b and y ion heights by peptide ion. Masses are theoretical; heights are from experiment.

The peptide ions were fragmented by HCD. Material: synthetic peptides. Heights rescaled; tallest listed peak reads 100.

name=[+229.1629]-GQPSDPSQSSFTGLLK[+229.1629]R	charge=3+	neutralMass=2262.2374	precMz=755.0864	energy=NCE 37
mz	Relative	label
175.119	22	y1
287.192	40	b1
323.234	1	y3^2+
408.287	2	y5^2+
415.250	75	b2
458.811	2	y6^2+
512.303	3	b3
532.377	4	y2
575.861	2	y8^2+
599.335	12	b4
619.377	3	y9^2+
645.461	3	y3
683.406	2	y10^2+
714.362	100	b5
726.922	3	y11^2+
758.545	2	y4
775.449	24	y12^2+
815.566	9	y5
898.447	6	b7
916.614	9	y6
925.004	3	y15^2+
1026.505	2	b8
1045.070	1	b16^2+
1063.682	8	y7
1150.715	8	y8
1200.569	1	b10
1237.747	11	y9
1365.805	3	y10
1452.837	5	y11
1549.890	11	y12
//

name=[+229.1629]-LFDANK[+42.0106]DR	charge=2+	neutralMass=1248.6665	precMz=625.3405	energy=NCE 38
mz	Relative	label
175.119	100	y1
290.146	6	y2
343.254	50	b1
460.251	4	y3
480.771	4	b6^2+
490.323	14	b2
574.294	4	y4
605.350	82	b3
645.331	91	y5
676.387	11	b4
760.358	9	y6
790.430	14	b5
907.427	20	y7
960.535	3	b6
1075.562	18	b7
//

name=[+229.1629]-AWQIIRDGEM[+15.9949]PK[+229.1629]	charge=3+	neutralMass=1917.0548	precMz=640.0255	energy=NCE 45
mz	Relative	label
237.168	9	y2^2+
301.207	60	b1
376.276	46	y1
461.231	2	y6^2+
473.328	84	y2
487.287	41	b2
499.311	5	b6^2+
556.824	12	b7^2+
585.335	8	b8^2+
615.345	100	b3
620.364	7	y3
649.856	16	b9^2+
728.429	54	b4
749.406	4	y4
841.513	17	b5
1298.705	4	b9
1542.794	16	b11
//

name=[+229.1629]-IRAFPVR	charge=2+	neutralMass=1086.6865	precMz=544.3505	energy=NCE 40
mz	Relative	label
175.119	100	y1
274.187	1	y2
343.254	5	b1
359.234	3	b4^2+
371.240	4	y3
373.227	2	y6^2+
407.760	9	b5^2+
499.355	4	b2
518.309	4	y4
570.393	2	b3
589.346	8	y5
717.461	3	b4
814.514	2	b5
//

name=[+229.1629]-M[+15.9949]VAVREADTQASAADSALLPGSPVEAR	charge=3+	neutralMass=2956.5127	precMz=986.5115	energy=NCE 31
mz	Relative	label
175.119	4	y1
246.156	11	y2
377.206	3	b1
406.717	8	y8^2+
463.259	3	y9^2+
559.297	16	b8^2+
571.320	7	y5
658.352	3	y6
673.850	4	b10^2+
709.369	5	b11^2+
715.373	5	y7
752.885	7	b12^2+
788.404	8	b13^2+
812.426	100	y8
823.922	8	b14^2+
881.436	21	b15^2+
924.952	12	b16^2+
925.510	26	y9
960.470	25	b17^2+
1017.012	30	b18^2+
1038.594	14	y10
1073.554	25	b19^2+
1109.631	7	y11
1117.587	1	b8
1196.663	18	y12
1241.630	1	y25^2+
1242.634	1	b23^2+
1291.164	1	y26^2+
1292.168	3	b24^2+
1311.690	8	y13
1382.727	5	y14
1453.765	3	y15
1540.797	3	y16
1840.940	4	y19
//

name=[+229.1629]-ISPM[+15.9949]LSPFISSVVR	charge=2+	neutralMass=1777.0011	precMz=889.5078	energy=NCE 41
mz	Relative	label
175.119	70	y1
274.187	9	y2
343.254	100	b1
373.256	8	y3
430.286	84	b2
460.288	12	y4
527.339	2	b3
547.320	11	y5
626.342	3	y11^2+
660.404	6	y6
674.374	6	b4
718.384	1	y13^2+
787.459	3	b5
807.472	4	y7
874.491	7	b6
904.525	30	y8
991.557	12	y9
1104.641	8	y10
1118.612	3	b8
//

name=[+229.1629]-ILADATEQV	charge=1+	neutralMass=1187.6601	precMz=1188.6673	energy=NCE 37
mz	Relative	label
246.145	2	y2
343.254	82	b1
456.338	57	b2
527.375	24	b3
642.402	100	b4
713.440	26	b5
814.487	15	b6
943.530	11	b7
1071.588	2	b8
//

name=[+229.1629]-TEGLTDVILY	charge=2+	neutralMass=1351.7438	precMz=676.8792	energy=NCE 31
mz	Relative	label
182.081	12	y1
295.165	17	y2
517.282	5	b3
630.366	15	b4
731.414	6	b5
846.441	100	b6
945.509	99	b7
1058.593	48	b8
//

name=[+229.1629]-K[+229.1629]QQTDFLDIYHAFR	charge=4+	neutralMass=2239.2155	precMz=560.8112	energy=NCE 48
mz	Relative	label
175.119	30	y1
265.645	14	y4^2+
294.218	8	b1^2+
322.187	9	y2
347.177	1	y5^2+
358.247	10	b2^2+
393.224	30	y3
422.276	10	b3^2+
472.800	7	b4^2+
530.314	100	b5^2+
587.428	4	b1
603.848	9	b6^2+
660.390	2	b7^2+
693.347	11	y5
715.487	1	b2
717.903	11	b8^2+
806.431	3	y6
921.458	2	y7
1059.620	2	b5
//

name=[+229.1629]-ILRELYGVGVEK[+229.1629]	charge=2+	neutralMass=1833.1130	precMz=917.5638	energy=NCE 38
mz	Relative	label
343.254	43	b1
376.276	100	y1
456.338	19	b2
505.318	40	y2
587.363	4	b8^2+
604.387	12	y3
612.439	18	b3
615.874	8	b9^2+
661.408	49	y4
665.408	7	b10^2+
689.898	6	y10^2+
729.930	7	b11^2+
741.482	17	b4
746.440	13	y11^2+
760.477	13	y5
817.498	32	y6
854.566	8	b5
980.561	24	y7
1017.629	7	b6
1074.651	10	b7
1093.646	18	y8
1173.719	9	b8
1222.688	14	y9
1230.741	9	b9
1329.809	7	b10
1458.852	27	b11
//

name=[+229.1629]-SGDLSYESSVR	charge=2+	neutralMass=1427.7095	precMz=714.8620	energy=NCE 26
mz	Relative	label
175.119	35	y1
274.187	5	y2
317.202	12	b1
448.251	46	y4
489.251	100	b3
602.335	11	b4
689.367	14	b5
827.389	10	y7
852.430	14	b6
940.473	89	y8
981.473	56	b7
1055.500	4	y9
1068.505	8	b8
1112.522	12	y10
1155.537	15	b9
1254.605	20	b10
//

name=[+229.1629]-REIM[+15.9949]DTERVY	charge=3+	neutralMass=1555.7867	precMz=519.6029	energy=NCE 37
mz	Relative	label
182.081	54	y1
193.639	24	b1^2+
258.161	50	b2^2+
281.150	12	y2
314.703	14	b3^2+
334.174	2	y5^2+
388.220	8	b4^2+
437.251	42	y3
445.734	52	b5^2+
496.258	18	b6^2+
560.779	24	b7^2+
566.293	46	y4
628.398	4	b3
667.341	100	y5
782.368	62	y6
929.403	6	y7
1042.487	2	y8
//

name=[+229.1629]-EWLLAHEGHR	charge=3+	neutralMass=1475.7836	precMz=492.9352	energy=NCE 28
mz	Relative	label
175.119	41	y1
312.178	5	y2
318.154	100	y5^2+
353.673	42	y6^2+
359.213	8	b1
369.199	59	y3
410.215	15	y7^2+
490.282	33	b6^2+
498.242	90	y4
545.292	44	b2
554.803	24	b7^2+
559.796	5	y9^2+
583.314	8	b8^2+
635.301	71	y5
651.843	13	b9^2+
658.376	98	b3
706.338	55	y6
771.460	59	b4
819.422	14	y7
842.497	67	b5
//